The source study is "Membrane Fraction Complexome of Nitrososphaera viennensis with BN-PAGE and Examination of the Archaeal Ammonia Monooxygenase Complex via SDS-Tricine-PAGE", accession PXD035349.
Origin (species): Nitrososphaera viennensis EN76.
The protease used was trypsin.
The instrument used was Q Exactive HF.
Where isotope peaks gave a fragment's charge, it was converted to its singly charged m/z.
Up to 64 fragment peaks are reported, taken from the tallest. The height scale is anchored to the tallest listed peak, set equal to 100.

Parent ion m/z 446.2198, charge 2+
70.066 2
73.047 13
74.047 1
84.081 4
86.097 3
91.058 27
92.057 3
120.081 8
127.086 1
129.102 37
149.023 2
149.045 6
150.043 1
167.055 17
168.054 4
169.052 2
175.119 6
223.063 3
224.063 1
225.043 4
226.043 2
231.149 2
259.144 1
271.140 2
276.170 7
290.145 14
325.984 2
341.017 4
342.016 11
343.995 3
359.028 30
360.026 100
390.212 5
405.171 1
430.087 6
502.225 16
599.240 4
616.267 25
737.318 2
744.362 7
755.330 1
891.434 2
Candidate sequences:
1. FKNPDDR	0.99
Chemical formula: C38H58N12O13; Error: +0.5 ppm; Matched intensity: 26%; From protein: Protein translocase subunit SecY (secY, A0A060HJD1); Neutral mass: 890.425 Da; Specificity: one end was not made by the enzyme; Stretches of unproven order: none
Peak labels: y5 = 616.267 | y4 = 502.225 | y2 = 290.145 | immonium F = 120.081 | y6 = 744.362 | b2 = 276.170 | y1 = 175.119 | b3 = 390.212 | immonium K-NH3 = 84.081 | y5-NH3 = 599.240 | parent = 891.434 | immonium P = 70.066 | y3 = 405.171 | b2-NH3 = 259.144